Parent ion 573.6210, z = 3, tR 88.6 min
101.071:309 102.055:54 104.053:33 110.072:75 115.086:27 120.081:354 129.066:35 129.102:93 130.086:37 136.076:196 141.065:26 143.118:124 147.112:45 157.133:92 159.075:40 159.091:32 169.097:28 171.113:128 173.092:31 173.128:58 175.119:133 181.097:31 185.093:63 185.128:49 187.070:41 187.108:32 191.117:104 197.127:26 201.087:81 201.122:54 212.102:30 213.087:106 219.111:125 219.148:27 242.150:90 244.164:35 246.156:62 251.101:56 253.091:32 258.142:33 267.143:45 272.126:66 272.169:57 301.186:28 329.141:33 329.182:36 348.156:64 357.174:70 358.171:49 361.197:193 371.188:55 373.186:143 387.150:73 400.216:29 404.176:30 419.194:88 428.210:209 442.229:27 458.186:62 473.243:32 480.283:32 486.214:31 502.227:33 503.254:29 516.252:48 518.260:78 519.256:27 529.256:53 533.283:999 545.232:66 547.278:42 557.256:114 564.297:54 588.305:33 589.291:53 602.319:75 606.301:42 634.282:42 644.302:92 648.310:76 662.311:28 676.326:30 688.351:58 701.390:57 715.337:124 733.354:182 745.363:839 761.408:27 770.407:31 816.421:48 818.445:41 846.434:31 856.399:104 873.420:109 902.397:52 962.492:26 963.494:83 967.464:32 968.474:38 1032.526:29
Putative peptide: FAEAVASGIQPDPNFR [98%]
Modifications: none
Chemical formula: C77H115N21O24
Theoretical neutral mass: 1717.8424 Da
Precursor error: -0.7 ppm
Share of listed intensity explained: 61%
Bonds covered: 12 of 15
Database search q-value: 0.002
Residues whose order the peaks leave open: F1-A2, P13-F15
Peak labels: 175.12 is y(1), 533.28 is y(4), 267.14 is y(4)++, 648.31 is y(5), 745.36 is y(6), 373.19 is y(6)++, 873.42 is y(7), 219.11 is b(2), 348.16 is b(3), 419.19 is b(4), 518.26 is b(5), 589.29 is b(6), 676.33 is b(7), 733.35 is b(8), 846.43 is b(9), 516.25 is y(4)-NH3, 856.40 is y(7)-NH3, 428.21 is y(7)-H2O++, 715.34 is b(8)-H2O, 191.12 is a(2), 818.45 is a(9), 141.07 is int AS-H2O, 143.12 is int AV-CO, 159.08 is int AS, 171.11 is int AV, 173.09 is int AE-CO, 185.09 is int PD-CO, 201.09 is int AE, 212.10 is int PN, 213.09 is int PD, 242.15 is int IQ, 272.13 is int AEA, 329.18 is int AVAS, 101.07 is immonium Q, 102.06 is immonium E, 120.08 is immonium F

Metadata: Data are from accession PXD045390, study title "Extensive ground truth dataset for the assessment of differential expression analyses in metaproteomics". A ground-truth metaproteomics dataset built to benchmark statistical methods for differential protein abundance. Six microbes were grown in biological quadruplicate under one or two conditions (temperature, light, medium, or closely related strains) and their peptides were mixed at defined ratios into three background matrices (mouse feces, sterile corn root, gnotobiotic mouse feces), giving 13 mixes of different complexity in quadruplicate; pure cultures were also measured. For digestion, trypsin was used. Precursors were fragmented using HCD; instrument: Orbitrap Exploris 480.